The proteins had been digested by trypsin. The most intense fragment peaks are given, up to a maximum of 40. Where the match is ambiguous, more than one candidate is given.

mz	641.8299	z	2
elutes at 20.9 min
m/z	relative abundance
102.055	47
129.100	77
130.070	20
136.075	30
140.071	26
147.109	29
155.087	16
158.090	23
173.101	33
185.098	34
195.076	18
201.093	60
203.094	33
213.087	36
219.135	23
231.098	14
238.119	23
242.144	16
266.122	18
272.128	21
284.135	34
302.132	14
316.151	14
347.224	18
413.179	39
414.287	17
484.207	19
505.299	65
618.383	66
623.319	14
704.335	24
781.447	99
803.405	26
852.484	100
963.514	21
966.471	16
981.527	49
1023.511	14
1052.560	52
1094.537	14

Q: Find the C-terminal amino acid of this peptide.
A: Residue: lysine (K).

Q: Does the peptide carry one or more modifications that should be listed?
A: Modifications to report: none.

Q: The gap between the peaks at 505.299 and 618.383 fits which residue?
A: Gap of 113.084 observed, consistent with residue mass 113.084 for leucine or isoleucine (L/I).

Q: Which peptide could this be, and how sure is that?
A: ETAEAYLGTTVK
Confidence: 0.99

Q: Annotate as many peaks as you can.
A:
505.299 y5
618.383 y6 +L
781.447 y7 +Y
852.484 y8 +A
981.527 y9 +E
1052.560 y10 +A
231.098 b2 +ET
302.132 b3 +A
963.514 y9-18
213.087 b2-18
484.207 b5-18
102.055 a1
136.075 imm(Y)
Looks chimeric with: SDLYVSDAFHK (2+, m/z 641.31): b3 316.151, y6 704.335, y7 803.405, y8 966.471